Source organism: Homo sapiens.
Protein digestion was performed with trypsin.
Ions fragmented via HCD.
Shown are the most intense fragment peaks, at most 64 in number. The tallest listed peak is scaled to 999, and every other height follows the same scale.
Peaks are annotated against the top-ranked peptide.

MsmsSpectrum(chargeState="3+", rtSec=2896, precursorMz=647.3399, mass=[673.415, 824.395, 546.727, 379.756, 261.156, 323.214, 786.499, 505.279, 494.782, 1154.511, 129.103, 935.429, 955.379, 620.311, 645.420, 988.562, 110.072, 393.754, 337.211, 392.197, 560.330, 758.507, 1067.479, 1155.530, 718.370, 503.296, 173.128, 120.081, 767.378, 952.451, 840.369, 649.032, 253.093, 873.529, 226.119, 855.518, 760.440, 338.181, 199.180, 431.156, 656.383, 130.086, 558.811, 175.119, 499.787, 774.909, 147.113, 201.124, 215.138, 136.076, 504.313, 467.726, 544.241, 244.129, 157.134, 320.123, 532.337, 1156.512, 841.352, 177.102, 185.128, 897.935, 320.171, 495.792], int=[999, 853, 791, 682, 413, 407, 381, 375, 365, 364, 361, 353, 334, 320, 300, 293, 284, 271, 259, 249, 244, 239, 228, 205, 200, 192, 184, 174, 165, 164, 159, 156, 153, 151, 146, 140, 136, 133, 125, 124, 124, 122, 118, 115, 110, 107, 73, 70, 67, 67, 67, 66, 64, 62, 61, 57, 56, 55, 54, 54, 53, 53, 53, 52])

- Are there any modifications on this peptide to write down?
  No, there is none to report.

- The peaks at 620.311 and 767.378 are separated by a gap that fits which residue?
  The gap is 147.067, which matches phenylalanine (F), residue mass 147.068.

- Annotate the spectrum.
  147.113 -> y1 +K | 261.156 -> y2 +N | 392.197 -> y3 +M | 505.279 -> y4 +L | 620.311 -> y5 +D | 767.378 -> y6 +F | 824.395 -> y7 +G | 952.451 -> y8 +Q | 1067.479 -> y9 +D | 1154.511 -> y10 +S | 560.330 -> b5 | 673.415 -> b6 +L | 337.211 -> b6(2+) | 786.499 -> b7 +L | 393.754 -> b7(2+) | 873.529 -> b8 +S | 988.562 -> b9 +D | 494.782 -> b9(2+) | 558.811 -> b10(2+) +Q | 718.370 -> b13(2+) +GFD | 774.909 -> b14(2+) +L | 129.103 -> y1-H2O | 130.086 -> y1-NH3 | 244.129 -> y2-NH3 | 935.429 -> y8-NH3 | 467.726 -> y8-H2O(2+) | 897.935 -> y16-NH3(2+) | 656.383 -> b6-NH3 | 855.518 -> b8-H2O | 532.337 -> a5 | 645.420 -> a6 | 758.507 -> a7 | 157.134 -> internal AL-CO | 173.128 -> internal LS-CO | 185.128 -> internal AL | 201.124 -> internal LS | 320.123 -> internal GFD | 120.081 -> F immonium

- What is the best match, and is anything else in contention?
  KRFGALLSDQGFDLMNK
Reliability: very high, 99%
Competing matches: none

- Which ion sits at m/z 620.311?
  At m/z 620.311: y5, corresponding to the last 5 residues (DLMNK), charge 1+.